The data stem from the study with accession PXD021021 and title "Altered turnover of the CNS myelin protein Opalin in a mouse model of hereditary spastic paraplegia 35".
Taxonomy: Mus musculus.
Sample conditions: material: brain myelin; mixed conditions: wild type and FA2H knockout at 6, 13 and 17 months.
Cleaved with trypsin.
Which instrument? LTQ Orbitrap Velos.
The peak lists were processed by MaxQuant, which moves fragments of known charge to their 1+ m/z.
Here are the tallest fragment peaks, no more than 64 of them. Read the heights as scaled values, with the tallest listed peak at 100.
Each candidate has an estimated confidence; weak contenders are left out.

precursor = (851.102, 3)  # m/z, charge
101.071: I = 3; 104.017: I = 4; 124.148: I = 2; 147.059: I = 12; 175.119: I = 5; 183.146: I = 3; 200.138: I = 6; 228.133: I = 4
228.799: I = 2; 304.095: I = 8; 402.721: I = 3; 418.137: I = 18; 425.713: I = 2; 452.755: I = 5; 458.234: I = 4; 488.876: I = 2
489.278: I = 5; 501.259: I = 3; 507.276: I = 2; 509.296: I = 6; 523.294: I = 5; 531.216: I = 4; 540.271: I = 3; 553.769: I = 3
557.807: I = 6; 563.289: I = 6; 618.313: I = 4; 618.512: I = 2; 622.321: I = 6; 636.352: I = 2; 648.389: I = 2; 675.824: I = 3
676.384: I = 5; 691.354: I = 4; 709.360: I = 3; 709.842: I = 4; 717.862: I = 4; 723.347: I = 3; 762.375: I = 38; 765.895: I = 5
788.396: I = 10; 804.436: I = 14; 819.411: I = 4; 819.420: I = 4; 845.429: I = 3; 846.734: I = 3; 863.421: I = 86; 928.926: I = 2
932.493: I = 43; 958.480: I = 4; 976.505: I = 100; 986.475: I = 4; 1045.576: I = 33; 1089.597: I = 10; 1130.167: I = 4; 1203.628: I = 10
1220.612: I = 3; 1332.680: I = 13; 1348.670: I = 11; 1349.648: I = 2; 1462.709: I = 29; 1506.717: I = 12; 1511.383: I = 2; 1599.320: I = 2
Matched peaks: y1 +R 175.119; y4 +NLS 489.278; y5 +E 618.313; y7 +SG 762.375; y8 +T 863.421; y9 +L 976.505; y10 +I 1089.597; y11 +N 1203.628; y12 +E 1332.680; y13 +C[Propionamide] 1506.717; b5 563.289; b6 +I 676.384; b7 +Q 804.436; b7^2+ 402.721; b8 +Q 932.493; b9 +I 1045.576; b9^2+ 523.294; b11 +C[Propionamide]E 1348.670; b12 +N 1462.709; b13^2+ +I 788.396; b8-NH3^2+ 458.234; b12-NH3^2+ 723.347; a2 183.146; prec-NH3^3+ 845.429; int NI-CO 200.138; int NI 228.133; int C[Propionamide]E 304.095; int C[Propionamide]EN 418.137; int PQSHIQ 691.354; imm. Q 101.071
Best candidate: IPQSHIQQIC[Propionamide]ENILTSGENLSR
Certainty: 0.99
Mods: propionamide on C10
Theoretical neutral mass: 2550.2860 Da
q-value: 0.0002
From protein: Glutathione S-transferase LANCL1 (Lancl1, O89112)
Residues: 174-195
Protein's organism: Mus musculus
Observed mass: 2550.284 Da
Stretches of unproven order: I1-H5, S16-G17, N19-S21